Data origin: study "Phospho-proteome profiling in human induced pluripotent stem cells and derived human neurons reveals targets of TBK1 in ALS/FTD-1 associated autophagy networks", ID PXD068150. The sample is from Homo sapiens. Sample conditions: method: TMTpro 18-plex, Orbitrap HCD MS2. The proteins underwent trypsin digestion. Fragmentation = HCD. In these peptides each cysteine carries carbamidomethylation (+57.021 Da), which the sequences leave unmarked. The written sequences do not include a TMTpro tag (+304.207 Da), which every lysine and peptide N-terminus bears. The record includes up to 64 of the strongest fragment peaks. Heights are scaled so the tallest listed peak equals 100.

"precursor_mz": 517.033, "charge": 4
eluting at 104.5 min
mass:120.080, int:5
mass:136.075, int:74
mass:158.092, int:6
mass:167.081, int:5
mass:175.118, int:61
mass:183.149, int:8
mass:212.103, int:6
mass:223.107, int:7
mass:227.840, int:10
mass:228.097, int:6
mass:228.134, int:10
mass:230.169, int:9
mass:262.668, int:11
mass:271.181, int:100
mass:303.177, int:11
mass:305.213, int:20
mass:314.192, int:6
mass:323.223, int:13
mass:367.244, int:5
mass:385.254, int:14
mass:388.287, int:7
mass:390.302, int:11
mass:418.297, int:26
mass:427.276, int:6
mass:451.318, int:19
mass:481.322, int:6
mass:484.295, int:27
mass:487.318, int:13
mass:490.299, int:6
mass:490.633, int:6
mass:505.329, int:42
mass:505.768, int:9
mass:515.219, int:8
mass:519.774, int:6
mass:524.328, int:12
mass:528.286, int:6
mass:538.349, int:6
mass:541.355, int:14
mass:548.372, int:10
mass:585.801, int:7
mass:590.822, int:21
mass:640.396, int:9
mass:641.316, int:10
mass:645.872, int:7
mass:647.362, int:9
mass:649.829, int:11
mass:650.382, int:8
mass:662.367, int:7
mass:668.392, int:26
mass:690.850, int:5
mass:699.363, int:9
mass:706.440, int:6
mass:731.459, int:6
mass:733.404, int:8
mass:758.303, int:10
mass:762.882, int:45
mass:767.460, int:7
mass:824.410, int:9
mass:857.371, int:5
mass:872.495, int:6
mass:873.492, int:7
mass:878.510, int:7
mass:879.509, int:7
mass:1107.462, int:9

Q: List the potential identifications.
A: ISYVQDENRDPIRR (99%)

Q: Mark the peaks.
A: 136.075 imm. Y, 158.092 y_1-17, 175.118 y_1, 228.134 int. VQ, 262.668 y_4-17^2, 271.181 y_4^2, 305.213 whole tag, 314.192 y_2-17, 367.244 int. PIR, 390.302 a_1, 418.297 b_1, 427.276 y_3-17, 487.318 b_2-18, 505.329 b_2, 515.219 int. DENR, 519.774 y_8-17^2, 524.328 y_4-17, 528.286 y_8^2, 541.355 y_4, 585.801 y_9^2, 640.396 a_3, 641.316 y_10-17^2, 649.829 y_10^2, 650.382 b_3-18, 668.392 b_3, 690.850 y_11-17^2, 699.363 y_11^2, 762.882 b_10^2, 767.460 b_4, 824.410 y_13^2